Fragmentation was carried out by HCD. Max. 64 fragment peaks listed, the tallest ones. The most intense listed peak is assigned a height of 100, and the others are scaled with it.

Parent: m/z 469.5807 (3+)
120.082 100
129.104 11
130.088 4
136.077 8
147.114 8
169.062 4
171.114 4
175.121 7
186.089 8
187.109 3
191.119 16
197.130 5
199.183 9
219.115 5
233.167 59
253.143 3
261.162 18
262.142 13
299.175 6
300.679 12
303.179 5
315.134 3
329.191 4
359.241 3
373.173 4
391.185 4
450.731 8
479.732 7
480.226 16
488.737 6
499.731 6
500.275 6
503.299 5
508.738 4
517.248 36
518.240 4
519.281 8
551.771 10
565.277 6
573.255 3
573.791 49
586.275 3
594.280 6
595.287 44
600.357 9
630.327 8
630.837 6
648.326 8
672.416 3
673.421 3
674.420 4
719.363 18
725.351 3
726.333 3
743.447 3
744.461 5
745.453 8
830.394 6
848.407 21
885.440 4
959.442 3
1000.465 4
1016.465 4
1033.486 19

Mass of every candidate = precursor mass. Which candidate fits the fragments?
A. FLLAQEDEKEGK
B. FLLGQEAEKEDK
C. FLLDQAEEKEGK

It's B: FLLGQEAEKEDK. Matching the b and y ions to the spectrum gives 6 for A, 13 for B and 7 for C.

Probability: 99%
Identified fragments:
mz,ion
120.082,imm(F)
129.104,y1-18
130.088,y1-17
147.114,y1
171.114,internal LG
186.089,internal GQ
233.167,a2
261.162,b2
262.142,y2
299.175,internal LGQ
315.134,internal GQE
373.173,y3-18
391.185,y3
479.732,y8-18^2
480.226,y8-17^2
488.737,y8^2
508.738,y9-17^2
517.248,y9^2
519.281,y4
565.277,y10-17^2
573.791,y10^2
630.327,y11^2
648.326,y5
719.363,y6
830.394,y7-18
848.407,y7
959.442,y8-17
1016.465,y9-17
1033.486,y9